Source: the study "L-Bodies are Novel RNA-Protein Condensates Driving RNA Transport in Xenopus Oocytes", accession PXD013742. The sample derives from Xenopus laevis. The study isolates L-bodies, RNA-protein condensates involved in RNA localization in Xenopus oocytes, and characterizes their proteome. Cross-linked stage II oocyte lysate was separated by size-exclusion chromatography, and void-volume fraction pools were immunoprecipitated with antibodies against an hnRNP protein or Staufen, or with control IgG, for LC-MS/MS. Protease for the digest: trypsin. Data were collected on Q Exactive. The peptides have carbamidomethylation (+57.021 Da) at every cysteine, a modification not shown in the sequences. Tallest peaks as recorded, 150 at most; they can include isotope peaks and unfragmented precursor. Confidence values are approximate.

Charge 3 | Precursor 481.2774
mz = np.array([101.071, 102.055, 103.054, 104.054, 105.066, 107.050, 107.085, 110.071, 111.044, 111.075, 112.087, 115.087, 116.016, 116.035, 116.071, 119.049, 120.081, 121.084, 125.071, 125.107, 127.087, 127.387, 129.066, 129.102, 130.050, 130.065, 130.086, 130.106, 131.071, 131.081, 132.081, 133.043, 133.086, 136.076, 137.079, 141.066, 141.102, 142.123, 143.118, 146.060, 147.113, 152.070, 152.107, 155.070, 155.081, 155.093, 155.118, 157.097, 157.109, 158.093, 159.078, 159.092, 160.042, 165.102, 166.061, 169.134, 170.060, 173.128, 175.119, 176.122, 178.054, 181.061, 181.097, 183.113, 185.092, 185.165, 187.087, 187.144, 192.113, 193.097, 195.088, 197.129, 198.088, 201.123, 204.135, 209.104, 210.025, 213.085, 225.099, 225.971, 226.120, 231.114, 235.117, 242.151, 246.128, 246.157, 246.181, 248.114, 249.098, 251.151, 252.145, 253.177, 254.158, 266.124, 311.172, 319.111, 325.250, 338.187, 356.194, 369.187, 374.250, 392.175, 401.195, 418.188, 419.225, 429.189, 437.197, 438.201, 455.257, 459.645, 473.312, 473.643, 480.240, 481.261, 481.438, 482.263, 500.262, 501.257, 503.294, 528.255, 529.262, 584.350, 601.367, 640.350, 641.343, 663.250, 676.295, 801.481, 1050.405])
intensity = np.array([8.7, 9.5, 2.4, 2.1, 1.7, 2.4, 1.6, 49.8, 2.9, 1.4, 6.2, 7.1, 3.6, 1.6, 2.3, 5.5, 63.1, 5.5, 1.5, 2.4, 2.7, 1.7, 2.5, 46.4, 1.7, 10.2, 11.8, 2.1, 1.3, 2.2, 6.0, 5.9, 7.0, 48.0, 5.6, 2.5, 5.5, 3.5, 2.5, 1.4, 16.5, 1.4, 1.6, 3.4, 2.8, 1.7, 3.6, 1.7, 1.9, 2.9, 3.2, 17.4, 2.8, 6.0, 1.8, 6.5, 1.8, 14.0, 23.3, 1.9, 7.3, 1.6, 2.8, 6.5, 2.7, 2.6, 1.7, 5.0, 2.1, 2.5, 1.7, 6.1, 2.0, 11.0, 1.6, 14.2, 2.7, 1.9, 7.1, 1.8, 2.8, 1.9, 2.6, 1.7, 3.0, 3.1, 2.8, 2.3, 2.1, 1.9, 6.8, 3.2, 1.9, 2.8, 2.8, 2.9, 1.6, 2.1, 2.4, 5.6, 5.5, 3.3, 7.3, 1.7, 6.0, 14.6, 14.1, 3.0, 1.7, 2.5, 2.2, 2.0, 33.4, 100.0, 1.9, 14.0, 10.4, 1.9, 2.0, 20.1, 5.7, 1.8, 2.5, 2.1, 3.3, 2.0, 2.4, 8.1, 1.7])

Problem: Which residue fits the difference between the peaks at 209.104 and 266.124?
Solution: Gap 57.020: glycine (G), residue mass 57.021.

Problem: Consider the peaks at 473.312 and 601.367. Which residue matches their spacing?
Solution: The separation is 128.055, consistent with glutamine (Q) at residue mass 128.059.

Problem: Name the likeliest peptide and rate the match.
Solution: HAGYVISLQNIVK (confidence 0.99)

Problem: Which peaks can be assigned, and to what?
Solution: y1+ 147.113 | y2+ 246.181 | y4+ 473.312 | y5+ 601.367 | y7+ 801.481 | b2+ 209.104 | b3+ 266.124 | b4+ 429.189 | b5+ 528.255 | b6+ 641.343 | y1-H2O+ 129.102 | y1-NH3+ 130.086 | y5-NH3+ 584.350 | b3-H2O+ 248.114 | a4+ 401.195 | a5+ 500.262 | internal-LQN 356.194 | imm(Q) 101.071 | imm(H) 110.071 | imm(Y) 136.076 | imm(H) M+1 111.075 | imm(Y) M+1 137.079 | b5+ M+1 529.262

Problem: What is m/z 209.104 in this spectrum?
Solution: The signal at m/z 209.104 corresponds to b2+, namely the first 2 residues (HA), charge 1+.